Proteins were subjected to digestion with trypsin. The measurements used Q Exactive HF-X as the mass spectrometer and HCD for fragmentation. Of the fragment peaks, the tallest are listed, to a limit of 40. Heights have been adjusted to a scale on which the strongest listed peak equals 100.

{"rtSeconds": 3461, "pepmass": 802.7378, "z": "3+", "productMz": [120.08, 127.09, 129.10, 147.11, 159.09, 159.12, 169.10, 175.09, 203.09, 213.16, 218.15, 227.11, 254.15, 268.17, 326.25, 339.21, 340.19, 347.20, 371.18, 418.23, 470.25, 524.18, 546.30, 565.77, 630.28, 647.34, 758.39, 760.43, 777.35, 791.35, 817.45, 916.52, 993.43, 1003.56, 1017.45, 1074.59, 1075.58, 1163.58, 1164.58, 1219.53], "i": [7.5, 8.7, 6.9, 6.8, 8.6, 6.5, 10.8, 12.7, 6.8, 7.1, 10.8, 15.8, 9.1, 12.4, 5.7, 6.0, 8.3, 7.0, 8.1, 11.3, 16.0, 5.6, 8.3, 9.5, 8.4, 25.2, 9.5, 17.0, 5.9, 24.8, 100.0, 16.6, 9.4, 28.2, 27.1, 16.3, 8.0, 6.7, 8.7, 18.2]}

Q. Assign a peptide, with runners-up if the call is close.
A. AMPAVC(+57.02)FTDPELASVGLTQAEAK
Assignment confidence: 99%
Close rivals: n/a

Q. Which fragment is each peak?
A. immonium F at 120.08, y1-H2O+ at 129.10, y1+ at 147.11, int(PA) at 169.10, a2+ at 175.09, b2+ at 203.09, y2+ at 218.15, int(PE) at 227.11, int(PAV) at 268.17, int(PEL) at 340.19, y3+ at 347.20, b4+ at 371.18, y4+ at 418.23, b5+ at 470.25, int(C(+57.02)FTD) at 524.18, y5+ at 546.30, b6+ at 630.28, y6+ at 647.34, y7+ at 760.43, b7+ at 777.35, y8+ at 817.45, y9+ at 916.52, b9+ at 993.43, y10+ at 1003.56, y11+ at 1074.59, b11+ at 1219.53

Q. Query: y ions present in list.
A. y1, y2, y3, y4, y5, y6, y7, y8, y9, y10 and y11.